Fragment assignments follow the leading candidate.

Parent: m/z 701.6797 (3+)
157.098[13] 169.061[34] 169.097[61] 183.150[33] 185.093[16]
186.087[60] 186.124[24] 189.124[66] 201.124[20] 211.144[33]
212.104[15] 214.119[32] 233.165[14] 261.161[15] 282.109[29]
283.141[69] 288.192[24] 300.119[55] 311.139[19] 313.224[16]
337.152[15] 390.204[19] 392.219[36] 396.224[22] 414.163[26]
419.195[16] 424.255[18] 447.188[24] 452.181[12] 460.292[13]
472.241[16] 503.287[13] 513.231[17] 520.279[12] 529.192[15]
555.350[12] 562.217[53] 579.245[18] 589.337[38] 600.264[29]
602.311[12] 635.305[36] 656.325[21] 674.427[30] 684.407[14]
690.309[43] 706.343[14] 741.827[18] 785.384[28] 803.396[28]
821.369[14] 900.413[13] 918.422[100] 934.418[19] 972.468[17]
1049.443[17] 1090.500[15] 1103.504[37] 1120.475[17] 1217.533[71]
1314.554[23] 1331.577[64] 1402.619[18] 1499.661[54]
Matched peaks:
169.061: b2-NH3
186.087: b2
189.124: y2
283.141: b3
288.192: y3
337.152: b4-NH3
452.181: b5-NH3
1103.504: b10
1402.619: b13
Proposed sequence: ANPADYDKIDPSDNVSIVGL (90%)
Monoisotopic mass: 2102.0168 Da
Bonds covered: 6 of 19
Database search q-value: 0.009
From protein: Probable aconitate hydratase, mitochondrial (aco-2, P34455)
Location: 704-723
Residues whose order the peaks leave open: A1-N2, A4-D10, P11-D13, N14-I17, G19-L20

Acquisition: Species sampled: Caenorhabditis elegans. Recorded for this sample: strain: syp-4::ha(ie29); gfp::cosa-1(meIs8); genotype: HA-tagged SYP-4, GFP-tagged COSA-1; material: meiotic nuclei from germline; time: young adult (48 hours after L1); medium: peptone-enriched nematode growth medium with E. coli OP50; treatment: bait: anti-HA antibody (SYP-4::HA); extract: anti-HA immunoprecipitation, in-gel digestion. Proteins were cut into peptides with chymotrypsin.